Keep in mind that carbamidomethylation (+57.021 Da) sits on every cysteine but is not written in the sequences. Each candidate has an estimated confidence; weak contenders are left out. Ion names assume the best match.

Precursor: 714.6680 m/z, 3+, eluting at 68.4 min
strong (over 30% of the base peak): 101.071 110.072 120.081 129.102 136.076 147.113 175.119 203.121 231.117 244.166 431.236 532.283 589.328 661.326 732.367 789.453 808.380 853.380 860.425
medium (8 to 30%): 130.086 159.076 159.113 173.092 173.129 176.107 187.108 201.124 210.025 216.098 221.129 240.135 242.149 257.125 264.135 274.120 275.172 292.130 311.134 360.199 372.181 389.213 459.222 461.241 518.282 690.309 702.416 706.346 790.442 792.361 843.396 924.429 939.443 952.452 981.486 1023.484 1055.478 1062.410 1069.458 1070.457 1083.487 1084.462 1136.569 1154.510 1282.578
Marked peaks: imm. Q 101.071; imm. H 110.072; imm. F 120.081; imm. Y 136.076; int. SA 159.076; a2 159.113; int. TA 173.092; y1 175.119; b2 187.108; int. SGA 216.098; b3-H2O 240.135; int. QQ 257.125; int. FSG-H2O 274.120; int. FSG 292.130; y3 360.199; y4 431.236; y5 532.283; y6 661.326; y7 732.367; b7 792.361; y8-NH3 843.396; y8 860.425; b8 939.443; b10 1083.487; b11 1154.510; b12 1282.578
Interpretation: VSAYYHAFSGAQQAETAANR
Chance of being right: 0.99
Mods: none
Molecular formula: C93H136N28O31
Monoisotopic mass: 2140.9926 Da
Error: -4.9 ppm
Explained intensity: 49%
Bonds covered: 12 of 19
Precursor neutral mass: 2140.982 Da
Termini: one end was not made by the enzyme

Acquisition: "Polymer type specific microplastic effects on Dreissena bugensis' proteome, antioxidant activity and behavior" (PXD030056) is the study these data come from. Sample from Dreissena rostriformis bugensis. The sample: material: digestive gland. Proteins were proteolysed with trypsin. Acquired on Q Exactive HF-X.